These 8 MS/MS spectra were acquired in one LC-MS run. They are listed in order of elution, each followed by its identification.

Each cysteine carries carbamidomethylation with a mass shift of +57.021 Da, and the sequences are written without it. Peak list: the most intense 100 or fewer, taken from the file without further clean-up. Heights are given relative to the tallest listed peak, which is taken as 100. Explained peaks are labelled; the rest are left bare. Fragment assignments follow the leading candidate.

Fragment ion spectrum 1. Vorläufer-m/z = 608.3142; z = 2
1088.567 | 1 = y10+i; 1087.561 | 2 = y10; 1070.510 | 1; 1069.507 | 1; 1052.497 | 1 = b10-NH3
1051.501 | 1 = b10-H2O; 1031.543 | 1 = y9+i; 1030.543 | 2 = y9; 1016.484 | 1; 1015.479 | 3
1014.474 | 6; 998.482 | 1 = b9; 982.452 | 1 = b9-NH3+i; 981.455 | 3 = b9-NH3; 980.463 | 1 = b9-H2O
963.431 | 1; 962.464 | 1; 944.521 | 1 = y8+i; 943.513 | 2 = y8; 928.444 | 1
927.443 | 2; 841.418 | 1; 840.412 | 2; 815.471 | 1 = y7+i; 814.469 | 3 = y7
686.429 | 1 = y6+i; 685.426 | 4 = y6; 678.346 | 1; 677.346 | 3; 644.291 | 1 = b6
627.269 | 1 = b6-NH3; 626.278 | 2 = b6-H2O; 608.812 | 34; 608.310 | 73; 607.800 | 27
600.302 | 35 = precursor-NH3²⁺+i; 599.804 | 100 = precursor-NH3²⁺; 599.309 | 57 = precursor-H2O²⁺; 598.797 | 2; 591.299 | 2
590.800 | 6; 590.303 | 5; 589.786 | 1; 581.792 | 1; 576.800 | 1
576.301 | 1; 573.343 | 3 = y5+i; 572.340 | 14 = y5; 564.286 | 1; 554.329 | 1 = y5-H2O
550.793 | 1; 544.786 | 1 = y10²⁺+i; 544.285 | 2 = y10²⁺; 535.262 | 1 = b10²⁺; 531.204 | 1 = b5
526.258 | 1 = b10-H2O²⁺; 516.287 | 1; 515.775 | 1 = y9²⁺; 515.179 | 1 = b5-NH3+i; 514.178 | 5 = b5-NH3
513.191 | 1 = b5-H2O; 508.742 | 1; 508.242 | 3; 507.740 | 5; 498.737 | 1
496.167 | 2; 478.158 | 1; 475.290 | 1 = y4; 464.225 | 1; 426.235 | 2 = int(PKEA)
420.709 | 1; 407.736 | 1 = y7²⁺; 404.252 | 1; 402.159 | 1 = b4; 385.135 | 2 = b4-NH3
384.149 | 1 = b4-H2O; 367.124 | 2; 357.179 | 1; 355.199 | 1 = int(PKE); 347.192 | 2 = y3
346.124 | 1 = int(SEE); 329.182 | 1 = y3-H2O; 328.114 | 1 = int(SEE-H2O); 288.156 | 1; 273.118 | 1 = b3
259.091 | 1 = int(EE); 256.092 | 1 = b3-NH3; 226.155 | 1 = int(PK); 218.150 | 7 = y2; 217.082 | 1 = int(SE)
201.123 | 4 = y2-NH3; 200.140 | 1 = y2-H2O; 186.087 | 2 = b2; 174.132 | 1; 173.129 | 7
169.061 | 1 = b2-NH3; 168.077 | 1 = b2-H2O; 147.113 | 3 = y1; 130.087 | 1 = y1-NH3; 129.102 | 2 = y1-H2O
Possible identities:
  QGSEELPKEAK (confident)

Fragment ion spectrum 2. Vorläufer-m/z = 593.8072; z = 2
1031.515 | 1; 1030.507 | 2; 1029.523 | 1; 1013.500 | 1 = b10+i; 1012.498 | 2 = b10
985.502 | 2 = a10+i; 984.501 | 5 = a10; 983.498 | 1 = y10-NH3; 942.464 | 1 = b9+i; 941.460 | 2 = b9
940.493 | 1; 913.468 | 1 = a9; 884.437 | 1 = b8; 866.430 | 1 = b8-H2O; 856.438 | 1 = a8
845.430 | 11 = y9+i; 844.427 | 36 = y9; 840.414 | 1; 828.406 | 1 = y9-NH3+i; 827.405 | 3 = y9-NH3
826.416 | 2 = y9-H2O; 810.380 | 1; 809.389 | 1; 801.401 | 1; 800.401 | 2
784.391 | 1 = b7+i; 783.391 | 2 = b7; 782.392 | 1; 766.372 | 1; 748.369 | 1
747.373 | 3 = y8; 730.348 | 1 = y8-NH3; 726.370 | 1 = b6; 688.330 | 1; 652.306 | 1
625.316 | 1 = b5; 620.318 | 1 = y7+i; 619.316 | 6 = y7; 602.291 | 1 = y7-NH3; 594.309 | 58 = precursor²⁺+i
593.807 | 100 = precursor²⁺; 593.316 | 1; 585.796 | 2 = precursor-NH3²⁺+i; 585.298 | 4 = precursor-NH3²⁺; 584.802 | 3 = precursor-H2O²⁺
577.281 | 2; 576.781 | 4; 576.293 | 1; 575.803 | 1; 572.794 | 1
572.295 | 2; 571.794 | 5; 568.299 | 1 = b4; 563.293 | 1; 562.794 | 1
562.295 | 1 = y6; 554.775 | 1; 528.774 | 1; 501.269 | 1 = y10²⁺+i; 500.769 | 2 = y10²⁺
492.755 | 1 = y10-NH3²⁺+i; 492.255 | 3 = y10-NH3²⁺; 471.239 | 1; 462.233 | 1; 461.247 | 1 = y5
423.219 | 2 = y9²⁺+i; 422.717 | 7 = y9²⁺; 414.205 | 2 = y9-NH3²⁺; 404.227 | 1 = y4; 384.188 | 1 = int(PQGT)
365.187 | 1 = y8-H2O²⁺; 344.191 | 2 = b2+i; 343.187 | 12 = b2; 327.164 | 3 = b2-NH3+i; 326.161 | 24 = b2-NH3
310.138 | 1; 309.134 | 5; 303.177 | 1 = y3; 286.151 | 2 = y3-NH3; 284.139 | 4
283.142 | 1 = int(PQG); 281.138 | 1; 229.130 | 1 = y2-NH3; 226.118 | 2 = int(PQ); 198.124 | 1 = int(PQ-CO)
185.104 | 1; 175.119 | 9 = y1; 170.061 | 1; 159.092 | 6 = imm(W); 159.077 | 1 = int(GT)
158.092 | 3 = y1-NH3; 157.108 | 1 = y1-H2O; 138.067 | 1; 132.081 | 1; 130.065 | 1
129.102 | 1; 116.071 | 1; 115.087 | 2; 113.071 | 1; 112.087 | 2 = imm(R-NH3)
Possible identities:
  WRPQGTGTGAR (confident)

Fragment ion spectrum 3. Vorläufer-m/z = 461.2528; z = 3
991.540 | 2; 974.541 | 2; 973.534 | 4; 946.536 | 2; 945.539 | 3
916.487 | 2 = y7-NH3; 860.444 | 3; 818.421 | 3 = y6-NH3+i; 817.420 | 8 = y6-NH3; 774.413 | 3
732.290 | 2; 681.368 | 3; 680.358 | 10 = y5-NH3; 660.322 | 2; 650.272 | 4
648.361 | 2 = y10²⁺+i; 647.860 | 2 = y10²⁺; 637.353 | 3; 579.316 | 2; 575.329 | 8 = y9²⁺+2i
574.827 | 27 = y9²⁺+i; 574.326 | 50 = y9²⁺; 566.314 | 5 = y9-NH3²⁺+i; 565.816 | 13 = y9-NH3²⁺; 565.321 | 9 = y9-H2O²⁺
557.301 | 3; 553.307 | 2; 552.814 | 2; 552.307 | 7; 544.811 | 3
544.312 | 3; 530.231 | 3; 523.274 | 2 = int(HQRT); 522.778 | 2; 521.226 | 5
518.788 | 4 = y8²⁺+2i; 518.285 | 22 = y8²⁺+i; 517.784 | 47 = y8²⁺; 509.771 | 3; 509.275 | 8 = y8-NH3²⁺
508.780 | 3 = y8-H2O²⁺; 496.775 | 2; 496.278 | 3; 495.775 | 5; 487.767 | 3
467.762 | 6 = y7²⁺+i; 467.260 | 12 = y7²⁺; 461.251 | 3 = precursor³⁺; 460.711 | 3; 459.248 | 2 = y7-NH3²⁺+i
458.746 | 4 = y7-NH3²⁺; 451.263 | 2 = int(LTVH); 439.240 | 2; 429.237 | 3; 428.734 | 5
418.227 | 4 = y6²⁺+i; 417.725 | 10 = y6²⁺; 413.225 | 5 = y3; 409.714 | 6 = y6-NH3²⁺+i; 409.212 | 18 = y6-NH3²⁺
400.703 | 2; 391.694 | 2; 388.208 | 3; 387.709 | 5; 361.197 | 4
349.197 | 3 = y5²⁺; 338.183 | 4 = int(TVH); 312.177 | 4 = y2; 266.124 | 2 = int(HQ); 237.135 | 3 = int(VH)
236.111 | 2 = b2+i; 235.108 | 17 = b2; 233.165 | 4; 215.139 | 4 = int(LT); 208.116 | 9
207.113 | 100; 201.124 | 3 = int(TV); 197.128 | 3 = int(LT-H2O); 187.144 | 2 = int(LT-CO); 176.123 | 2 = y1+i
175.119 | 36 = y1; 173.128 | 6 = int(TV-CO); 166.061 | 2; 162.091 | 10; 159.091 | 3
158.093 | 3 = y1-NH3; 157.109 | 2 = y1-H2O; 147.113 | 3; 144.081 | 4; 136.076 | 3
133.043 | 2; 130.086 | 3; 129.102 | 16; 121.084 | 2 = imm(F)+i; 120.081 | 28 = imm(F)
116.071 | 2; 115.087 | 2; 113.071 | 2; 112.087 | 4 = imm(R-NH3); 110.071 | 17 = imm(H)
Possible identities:
  SFLTVHQRTHR (confident)

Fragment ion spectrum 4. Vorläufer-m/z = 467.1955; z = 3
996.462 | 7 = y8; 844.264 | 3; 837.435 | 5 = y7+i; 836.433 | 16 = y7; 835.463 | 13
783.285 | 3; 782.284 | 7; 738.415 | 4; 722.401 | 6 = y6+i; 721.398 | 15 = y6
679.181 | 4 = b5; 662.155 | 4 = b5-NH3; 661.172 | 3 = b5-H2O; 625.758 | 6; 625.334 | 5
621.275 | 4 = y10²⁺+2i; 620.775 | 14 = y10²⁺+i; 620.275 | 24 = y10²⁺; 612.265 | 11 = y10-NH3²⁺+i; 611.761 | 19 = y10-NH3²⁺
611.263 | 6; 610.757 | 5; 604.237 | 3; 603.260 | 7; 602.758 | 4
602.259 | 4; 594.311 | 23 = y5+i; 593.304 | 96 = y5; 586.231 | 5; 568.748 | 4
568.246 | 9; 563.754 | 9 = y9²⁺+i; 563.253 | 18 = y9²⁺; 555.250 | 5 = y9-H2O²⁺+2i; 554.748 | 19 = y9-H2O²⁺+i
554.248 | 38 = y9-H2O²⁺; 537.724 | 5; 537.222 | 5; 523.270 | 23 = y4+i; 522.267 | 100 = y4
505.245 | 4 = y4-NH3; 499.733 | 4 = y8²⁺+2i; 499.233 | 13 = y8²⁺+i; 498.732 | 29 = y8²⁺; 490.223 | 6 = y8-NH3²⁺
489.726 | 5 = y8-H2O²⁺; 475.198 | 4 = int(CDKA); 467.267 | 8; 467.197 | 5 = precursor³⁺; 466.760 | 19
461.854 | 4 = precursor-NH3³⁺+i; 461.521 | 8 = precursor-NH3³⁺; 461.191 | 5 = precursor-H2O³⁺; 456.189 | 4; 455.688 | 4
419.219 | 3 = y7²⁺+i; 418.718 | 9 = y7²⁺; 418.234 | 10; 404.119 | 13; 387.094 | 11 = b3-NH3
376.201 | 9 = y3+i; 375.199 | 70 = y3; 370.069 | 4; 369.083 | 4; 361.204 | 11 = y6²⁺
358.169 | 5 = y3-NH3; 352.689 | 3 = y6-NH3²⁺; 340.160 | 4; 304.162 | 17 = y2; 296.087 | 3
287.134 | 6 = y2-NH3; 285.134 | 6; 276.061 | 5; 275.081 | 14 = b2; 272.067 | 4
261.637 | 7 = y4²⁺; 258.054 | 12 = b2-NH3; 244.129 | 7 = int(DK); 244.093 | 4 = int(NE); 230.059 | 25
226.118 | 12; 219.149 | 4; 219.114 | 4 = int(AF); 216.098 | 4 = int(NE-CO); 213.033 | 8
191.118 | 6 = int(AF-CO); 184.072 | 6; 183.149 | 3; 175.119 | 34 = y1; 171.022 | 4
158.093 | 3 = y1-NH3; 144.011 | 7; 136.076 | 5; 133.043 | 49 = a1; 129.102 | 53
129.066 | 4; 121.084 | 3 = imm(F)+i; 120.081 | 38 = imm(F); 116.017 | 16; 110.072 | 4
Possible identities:
  CNECDKAFAER (confident)

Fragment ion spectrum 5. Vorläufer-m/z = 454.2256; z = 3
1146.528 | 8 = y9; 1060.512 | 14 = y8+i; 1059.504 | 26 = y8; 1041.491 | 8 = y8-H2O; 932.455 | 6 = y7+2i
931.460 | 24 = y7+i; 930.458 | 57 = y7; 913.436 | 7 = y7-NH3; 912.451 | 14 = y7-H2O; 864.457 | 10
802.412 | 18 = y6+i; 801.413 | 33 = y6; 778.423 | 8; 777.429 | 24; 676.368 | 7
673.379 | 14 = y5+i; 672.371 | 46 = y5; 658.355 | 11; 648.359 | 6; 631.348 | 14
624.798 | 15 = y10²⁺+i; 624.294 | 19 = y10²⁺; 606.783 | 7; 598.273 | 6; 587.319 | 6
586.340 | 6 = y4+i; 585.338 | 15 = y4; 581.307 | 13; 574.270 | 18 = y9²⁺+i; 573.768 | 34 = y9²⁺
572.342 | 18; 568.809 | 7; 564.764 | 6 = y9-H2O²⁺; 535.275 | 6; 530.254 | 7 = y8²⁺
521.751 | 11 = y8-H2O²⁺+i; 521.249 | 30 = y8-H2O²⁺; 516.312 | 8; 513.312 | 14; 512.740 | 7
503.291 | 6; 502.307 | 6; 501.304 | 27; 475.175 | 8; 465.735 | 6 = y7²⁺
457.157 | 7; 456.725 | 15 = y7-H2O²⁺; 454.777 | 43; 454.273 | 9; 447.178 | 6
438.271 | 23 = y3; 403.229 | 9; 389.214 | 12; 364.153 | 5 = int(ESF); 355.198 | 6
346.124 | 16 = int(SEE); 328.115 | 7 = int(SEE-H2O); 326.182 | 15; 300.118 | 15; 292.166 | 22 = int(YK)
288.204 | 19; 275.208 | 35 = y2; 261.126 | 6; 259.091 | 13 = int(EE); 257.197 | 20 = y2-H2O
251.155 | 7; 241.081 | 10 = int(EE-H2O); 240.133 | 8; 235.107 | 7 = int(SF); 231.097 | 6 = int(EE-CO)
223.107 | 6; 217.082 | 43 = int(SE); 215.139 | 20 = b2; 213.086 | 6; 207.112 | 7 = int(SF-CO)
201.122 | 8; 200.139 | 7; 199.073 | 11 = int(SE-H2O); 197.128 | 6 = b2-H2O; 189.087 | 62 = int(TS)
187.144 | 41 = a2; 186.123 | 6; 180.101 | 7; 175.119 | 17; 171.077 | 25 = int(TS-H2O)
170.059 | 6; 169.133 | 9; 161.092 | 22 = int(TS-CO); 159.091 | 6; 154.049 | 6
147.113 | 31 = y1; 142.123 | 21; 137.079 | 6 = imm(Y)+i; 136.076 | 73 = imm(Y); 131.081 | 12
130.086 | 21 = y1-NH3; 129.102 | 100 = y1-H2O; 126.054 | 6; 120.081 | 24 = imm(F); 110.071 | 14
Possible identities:
  ITSEEESFYKK (confident)

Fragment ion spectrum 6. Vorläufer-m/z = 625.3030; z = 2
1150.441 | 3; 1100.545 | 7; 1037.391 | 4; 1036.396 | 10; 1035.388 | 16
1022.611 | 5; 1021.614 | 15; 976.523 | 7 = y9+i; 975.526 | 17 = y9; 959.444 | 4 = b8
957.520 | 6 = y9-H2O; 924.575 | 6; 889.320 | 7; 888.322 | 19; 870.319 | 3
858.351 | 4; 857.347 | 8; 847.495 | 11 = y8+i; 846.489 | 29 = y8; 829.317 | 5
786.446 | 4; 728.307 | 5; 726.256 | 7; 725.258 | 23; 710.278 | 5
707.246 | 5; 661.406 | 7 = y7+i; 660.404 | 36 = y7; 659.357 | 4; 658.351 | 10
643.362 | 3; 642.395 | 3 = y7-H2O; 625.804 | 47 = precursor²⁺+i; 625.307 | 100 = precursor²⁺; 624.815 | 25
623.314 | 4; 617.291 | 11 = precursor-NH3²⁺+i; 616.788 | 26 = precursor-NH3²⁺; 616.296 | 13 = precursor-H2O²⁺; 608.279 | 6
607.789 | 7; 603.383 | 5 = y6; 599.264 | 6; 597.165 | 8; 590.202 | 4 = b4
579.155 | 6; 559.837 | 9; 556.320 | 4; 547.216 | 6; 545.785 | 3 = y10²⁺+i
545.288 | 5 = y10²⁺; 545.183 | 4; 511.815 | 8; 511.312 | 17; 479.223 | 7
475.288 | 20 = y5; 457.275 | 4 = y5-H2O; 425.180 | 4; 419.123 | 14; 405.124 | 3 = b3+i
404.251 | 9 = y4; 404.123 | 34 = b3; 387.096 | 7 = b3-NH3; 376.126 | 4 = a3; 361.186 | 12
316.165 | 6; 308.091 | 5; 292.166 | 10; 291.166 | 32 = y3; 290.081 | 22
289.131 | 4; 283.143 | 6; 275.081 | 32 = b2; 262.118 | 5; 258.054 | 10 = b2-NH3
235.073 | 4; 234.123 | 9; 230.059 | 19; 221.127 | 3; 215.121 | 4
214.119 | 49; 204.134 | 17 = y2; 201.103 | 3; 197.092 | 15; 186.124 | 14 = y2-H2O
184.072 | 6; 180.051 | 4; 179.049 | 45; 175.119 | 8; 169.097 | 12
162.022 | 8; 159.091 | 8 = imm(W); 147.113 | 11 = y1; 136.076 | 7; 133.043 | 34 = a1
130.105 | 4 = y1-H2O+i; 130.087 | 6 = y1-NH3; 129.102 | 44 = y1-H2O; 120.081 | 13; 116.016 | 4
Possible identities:
  CNEWGKALSGK (confident)

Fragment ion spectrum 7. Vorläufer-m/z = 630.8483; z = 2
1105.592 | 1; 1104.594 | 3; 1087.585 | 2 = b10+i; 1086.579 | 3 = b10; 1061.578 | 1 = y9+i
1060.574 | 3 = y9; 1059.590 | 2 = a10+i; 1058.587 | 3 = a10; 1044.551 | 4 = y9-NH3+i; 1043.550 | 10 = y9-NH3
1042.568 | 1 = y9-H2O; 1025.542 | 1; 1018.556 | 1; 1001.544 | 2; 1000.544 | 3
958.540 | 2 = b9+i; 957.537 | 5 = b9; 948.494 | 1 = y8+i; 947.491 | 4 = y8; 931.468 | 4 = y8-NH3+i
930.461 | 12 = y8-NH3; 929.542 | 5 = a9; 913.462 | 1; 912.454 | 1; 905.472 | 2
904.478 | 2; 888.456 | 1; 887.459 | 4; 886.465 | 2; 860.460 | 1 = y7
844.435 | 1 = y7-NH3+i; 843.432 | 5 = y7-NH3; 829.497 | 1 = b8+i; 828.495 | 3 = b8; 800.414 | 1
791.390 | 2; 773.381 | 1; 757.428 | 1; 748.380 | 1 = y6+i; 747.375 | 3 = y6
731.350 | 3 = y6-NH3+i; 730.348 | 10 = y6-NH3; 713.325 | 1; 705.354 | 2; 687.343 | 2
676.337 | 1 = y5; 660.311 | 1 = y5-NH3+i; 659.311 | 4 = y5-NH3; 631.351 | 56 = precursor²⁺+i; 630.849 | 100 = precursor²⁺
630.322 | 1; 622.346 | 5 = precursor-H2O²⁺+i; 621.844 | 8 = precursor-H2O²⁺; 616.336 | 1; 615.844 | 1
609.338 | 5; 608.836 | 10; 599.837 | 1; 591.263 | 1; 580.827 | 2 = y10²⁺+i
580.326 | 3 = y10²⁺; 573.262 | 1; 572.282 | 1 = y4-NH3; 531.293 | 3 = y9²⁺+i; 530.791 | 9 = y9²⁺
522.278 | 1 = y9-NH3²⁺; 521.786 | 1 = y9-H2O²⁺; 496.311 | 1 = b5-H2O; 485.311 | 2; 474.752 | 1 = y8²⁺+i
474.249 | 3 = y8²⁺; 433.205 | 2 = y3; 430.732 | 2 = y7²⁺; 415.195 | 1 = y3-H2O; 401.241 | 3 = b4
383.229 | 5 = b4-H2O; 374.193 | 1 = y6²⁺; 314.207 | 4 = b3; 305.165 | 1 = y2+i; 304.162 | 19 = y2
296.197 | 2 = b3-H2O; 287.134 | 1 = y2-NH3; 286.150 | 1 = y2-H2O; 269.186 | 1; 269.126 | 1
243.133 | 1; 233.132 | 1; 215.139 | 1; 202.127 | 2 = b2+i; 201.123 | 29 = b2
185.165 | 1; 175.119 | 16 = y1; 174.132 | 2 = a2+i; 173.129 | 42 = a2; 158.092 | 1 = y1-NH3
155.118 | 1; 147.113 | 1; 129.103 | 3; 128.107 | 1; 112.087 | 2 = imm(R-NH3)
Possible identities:
  TVLSIASREER (confident)

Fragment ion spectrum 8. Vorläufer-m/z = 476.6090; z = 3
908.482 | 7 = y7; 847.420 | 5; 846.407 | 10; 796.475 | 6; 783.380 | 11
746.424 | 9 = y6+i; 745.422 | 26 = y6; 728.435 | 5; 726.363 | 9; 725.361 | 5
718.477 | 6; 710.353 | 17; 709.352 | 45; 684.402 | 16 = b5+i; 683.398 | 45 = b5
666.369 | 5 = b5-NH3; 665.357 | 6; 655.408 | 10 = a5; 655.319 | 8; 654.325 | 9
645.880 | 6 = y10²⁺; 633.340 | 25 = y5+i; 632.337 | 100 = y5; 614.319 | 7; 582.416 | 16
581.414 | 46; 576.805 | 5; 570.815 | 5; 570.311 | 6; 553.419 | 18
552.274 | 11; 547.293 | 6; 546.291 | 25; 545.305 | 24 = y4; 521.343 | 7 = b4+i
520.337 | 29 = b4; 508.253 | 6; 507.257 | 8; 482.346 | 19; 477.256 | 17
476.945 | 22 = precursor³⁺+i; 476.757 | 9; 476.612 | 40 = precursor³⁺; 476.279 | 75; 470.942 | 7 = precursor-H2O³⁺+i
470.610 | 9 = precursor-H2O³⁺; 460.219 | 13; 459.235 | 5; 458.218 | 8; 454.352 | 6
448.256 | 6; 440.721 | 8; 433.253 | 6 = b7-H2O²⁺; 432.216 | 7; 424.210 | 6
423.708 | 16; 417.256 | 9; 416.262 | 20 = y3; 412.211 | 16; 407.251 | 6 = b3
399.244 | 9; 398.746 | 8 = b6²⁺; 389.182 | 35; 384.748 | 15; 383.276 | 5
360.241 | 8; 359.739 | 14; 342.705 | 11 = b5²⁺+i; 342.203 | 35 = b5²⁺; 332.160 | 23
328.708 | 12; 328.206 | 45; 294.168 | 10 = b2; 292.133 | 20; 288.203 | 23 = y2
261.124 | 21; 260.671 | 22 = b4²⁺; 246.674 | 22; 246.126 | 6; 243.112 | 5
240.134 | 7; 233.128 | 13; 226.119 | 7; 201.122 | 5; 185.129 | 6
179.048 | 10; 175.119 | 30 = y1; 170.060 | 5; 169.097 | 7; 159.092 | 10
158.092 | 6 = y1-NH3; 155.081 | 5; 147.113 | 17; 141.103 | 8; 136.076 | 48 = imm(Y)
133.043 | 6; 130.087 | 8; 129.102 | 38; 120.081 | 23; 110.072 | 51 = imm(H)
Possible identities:
  HRILYLSEQLR (confident)
Probable second peptide in the scan: RLLVVHYEELR (3+, m/z 476.28): b3 383.28, b4 482.35, y4 546.29, b5 581.41, y5 709.35, b6 718.48, y6 846.41

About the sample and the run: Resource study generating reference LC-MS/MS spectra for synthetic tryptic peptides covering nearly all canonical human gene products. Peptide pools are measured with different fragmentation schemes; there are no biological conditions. The sample: run type: standard. Fragmentation: HCD. The sample consists of synthetic peptides.